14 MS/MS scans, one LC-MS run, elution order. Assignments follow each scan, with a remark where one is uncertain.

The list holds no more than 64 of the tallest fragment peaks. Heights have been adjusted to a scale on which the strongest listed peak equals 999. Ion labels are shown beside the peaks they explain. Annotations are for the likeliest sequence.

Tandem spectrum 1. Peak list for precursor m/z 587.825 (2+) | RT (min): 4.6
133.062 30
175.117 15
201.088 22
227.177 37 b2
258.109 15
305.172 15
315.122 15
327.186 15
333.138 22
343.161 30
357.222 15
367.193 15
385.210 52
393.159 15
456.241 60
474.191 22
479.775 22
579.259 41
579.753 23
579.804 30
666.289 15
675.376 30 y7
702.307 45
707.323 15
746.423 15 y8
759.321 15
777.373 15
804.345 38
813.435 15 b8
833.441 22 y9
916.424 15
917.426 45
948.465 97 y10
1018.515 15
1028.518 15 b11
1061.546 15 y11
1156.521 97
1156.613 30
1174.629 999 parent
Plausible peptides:
1) ILDSAGQKGTGK | 0.90
Formula: C49H87N15O18
Matched intensity: 60%
Bonds covered: 7 of 11
Measured neutral mass: 1173.635 Da

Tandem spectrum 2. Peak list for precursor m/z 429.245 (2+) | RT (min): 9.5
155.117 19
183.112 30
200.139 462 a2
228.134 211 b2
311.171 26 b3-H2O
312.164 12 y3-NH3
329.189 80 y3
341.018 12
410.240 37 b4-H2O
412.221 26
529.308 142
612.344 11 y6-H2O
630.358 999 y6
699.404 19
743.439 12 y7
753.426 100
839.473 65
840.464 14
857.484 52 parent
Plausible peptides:
1) NITVTGPR | 0.90
Formula: C36H64N12O12
Matched intensity: 82%
Bonds covered: 3 of 7
Measured neutral mass: 856.475 Da

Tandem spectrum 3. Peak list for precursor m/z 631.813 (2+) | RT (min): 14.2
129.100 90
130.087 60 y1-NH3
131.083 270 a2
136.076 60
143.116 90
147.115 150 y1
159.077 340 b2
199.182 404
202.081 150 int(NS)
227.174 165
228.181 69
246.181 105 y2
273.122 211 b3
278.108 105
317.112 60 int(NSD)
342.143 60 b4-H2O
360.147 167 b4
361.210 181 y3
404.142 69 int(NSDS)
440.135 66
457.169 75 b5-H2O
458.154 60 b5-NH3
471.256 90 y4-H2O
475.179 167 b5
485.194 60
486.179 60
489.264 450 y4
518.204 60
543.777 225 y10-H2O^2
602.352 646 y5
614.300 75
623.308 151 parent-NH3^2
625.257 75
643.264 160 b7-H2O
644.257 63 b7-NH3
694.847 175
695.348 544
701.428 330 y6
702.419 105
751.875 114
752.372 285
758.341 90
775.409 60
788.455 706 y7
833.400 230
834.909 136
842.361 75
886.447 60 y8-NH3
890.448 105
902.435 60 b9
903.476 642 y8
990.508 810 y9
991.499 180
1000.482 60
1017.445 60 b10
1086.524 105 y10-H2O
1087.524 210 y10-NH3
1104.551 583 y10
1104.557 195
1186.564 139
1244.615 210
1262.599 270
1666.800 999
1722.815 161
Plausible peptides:
1) SANSDSVLQDVK | 0.99
Formula: C51H87N15O22
Matched intensity: 58%
Bonds covered: 10 of 11
Measured neutral mass: 1261.611 Da

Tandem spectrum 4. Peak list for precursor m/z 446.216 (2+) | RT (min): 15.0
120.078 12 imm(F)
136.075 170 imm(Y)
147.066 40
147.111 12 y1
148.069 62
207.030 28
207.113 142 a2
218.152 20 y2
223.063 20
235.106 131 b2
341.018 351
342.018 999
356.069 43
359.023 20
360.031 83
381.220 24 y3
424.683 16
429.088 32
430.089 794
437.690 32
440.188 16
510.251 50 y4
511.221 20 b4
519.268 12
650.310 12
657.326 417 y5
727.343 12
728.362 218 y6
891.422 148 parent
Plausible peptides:
1) YAFEYAK | 0.99
Formula: C44H58N8O12
Matched intensity: 35%
Bonds covered: 6 of 6
Measured neutral mass: 890.417 Da

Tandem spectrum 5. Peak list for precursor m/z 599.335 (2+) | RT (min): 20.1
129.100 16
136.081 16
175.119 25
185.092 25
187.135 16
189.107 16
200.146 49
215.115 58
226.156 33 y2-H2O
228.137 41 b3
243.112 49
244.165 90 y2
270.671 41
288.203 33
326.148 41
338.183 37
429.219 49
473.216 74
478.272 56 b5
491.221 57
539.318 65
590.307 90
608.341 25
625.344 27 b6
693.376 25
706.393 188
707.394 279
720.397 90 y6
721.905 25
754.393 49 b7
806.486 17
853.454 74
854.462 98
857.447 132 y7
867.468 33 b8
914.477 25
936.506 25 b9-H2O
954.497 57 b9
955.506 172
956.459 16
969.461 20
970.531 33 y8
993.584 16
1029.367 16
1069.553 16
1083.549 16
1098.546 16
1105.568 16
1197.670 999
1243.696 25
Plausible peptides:
1) GGIIHFEISPK | 0.95
Formula: C56H88N14O15
Matched intensity: 19%
Bonds covered: 7 of 10
Measured neutral mass: 1196.655 Da

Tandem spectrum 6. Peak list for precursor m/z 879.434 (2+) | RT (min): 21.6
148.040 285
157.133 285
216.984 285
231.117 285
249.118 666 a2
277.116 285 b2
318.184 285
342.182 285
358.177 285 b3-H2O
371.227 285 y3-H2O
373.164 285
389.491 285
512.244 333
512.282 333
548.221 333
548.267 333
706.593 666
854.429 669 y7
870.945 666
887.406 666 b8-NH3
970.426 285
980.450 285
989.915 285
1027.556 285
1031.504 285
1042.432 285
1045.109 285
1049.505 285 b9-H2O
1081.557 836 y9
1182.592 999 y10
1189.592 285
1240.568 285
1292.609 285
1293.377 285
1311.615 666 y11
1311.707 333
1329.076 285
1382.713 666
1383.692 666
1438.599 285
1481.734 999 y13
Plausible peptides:
1) EFVAETNIYSQSELK | 0.90
Formula: C78H120N18O28
Matched intensity: 39%
Bonds covered: 5 of 14
Measured neutral mass: 1756.853 Da

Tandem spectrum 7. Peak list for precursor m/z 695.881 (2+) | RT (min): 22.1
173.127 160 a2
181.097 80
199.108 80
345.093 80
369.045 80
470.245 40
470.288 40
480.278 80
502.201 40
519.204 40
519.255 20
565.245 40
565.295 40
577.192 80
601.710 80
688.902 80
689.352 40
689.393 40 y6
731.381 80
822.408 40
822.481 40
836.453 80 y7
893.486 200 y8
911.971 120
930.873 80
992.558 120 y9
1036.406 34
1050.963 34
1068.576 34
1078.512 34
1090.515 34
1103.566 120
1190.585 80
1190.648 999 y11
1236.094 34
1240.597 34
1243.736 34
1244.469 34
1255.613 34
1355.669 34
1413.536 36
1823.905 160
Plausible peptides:
1) TVPTVGFNVETVK | 0.90
Formula: C63H103N15O20
Matched intensity: 44%
Bonds covered: 5 of 12
Measured neutral mass: 1389.747 Da

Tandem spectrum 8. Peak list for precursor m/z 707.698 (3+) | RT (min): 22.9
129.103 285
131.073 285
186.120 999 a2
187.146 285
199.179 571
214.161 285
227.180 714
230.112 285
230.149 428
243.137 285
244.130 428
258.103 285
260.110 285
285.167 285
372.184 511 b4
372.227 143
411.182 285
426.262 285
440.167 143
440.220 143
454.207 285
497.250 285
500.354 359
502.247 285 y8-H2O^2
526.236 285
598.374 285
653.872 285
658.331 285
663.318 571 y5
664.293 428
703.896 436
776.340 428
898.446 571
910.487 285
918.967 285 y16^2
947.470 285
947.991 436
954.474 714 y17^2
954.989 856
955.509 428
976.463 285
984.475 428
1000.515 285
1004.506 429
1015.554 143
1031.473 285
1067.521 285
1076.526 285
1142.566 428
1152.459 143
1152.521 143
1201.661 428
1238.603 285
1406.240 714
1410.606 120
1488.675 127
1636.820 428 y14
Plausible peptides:
1) NVASLTGTKDLQMVNITC[Carbamidomethyl]R | 0.90
Formula: C87H153N27O30S2
Matched intensity: 18%
Bonds covered: 5 of 18
Measured neutral mass: 2120.072 Da

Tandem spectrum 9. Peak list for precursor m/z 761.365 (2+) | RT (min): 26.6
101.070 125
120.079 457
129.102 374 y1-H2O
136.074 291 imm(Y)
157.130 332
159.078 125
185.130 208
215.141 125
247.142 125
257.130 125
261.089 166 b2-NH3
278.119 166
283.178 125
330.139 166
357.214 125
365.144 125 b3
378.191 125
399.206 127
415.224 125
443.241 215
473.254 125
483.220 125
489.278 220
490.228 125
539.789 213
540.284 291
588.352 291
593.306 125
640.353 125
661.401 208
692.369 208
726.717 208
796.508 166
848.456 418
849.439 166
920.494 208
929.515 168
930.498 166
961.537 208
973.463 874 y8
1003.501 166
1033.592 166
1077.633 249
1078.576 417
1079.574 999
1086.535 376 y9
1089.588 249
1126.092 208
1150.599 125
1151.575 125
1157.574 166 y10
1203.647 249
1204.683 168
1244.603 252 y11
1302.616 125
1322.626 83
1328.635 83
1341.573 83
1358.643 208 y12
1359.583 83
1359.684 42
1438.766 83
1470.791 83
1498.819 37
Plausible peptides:
1) YNSALSDLANYYK | 0.90
Formula: C69H100N16O23
Matched intensity: 21%
Bonds covered: 5 of 12
Measured neutral mass: 1520.715 Da

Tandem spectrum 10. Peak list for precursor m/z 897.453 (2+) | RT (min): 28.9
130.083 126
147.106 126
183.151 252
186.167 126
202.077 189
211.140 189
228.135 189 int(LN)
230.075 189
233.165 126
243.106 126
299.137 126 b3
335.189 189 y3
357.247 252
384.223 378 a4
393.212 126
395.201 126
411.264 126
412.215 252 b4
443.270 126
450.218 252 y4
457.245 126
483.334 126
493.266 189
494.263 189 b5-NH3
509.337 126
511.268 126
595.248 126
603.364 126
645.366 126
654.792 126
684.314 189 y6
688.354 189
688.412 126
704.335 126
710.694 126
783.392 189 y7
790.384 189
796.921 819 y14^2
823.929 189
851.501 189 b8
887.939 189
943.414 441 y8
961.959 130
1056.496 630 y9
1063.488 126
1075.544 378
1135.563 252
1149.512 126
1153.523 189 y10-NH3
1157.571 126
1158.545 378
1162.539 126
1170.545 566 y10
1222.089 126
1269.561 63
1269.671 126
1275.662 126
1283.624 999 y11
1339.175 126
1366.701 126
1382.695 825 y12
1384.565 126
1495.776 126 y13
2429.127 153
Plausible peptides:
1) SNPIVLNLC[Carbamidomethyl]VYADSTK | 0.90
Formula: C78H128N20O26S
Matched intensity: 49%
Bonds covered: 11 of 15
Measured neutral mass: 1792.891 Da

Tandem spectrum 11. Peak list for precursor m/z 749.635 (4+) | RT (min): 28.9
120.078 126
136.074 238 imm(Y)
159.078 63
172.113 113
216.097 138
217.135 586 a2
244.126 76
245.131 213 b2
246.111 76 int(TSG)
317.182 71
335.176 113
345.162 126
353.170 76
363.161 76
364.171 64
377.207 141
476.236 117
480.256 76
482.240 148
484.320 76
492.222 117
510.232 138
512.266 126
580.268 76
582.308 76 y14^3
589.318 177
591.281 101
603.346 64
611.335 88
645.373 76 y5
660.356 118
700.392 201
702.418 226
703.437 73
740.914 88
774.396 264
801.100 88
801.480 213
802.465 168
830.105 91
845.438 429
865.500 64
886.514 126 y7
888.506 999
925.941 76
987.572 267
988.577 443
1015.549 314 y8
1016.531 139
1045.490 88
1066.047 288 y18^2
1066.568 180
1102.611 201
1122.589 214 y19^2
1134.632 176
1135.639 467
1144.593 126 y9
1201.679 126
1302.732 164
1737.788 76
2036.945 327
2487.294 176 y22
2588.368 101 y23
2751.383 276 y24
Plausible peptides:
1) MIYTSGVIGDITKEETLEELQDNKLR | 0.90
Formula: C129H215N33O46S
Matched intensity: 26%
Bonds covered: 10 of 25
Measured neutral mass: 2994.511 Da
Another precursor seems to contribute: AYGWHTIHIKEGDNDLEGIANAIEEAK (4+, m/z 749.37): 476.236 y4; 589.318 y5; 660.356 y6; 774.396 y7; 845.438 y8; 1737.788 b15; 2036.945 b18

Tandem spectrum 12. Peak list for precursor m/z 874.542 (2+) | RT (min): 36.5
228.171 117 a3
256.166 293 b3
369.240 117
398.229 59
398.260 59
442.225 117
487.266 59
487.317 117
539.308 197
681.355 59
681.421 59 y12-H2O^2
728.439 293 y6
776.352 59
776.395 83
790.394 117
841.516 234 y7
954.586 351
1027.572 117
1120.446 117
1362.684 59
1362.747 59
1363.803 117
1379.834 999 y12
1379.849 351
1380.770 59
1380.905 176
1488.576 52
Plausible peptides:
1) AAILPTNIILLQNVVR | 0.90
Formula: C80H142N22O21
Matched intensity: 44%
Bonds covered: 4 of 15
Measured neutral mass: 1747.069 Da

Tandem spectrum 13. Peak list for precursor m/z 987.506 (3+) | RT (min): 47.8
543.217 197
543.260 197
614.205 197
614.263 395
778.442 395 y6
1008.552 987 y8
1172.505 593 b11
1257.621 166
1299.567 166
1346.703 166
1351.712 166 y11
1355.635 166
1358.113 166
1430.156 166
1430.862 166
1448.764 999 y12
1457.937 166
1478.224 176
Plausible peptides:
1) AAEEAAIEC[Carbamidomethyl]NIINLPETITEFELLTR | 0.60
Measured neutral mass: 2959.496 Da

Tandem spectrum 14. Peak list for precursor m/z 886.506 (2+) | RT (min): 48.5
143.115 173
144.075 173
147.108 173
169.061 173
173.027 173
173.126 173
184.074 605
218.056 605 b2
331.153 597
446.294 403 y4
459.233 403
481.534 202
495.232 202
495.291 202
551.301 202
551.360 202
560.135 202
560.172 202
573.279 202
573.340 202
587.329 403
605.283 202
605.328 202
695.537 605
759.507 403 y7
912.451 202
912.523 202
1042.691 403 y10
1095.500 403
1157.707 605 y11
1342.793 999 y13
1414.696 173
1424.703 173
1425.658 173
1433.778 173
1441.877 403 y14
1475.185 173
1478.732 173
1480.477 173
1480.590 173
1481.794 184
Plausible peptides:
1) GC[Carbamidomethyl]IVGQDLAVLSLSIVK | 0.90
Formula: C78H138N20O24S
Matched intensity: 32%
Bonds covered: 7 of 16
Measured neutral mass: 1770.997 Da

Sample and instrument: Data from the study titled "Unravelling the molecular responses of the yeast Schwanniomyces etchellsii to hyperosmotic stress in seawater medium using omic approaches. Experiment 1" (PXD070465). Sample details: organism: Schwanniomyces etchellsii; strain: CECT 11406; material: yeast cells. Proteins were digested with trypsin. MS instrument: TripleTOF 6600+.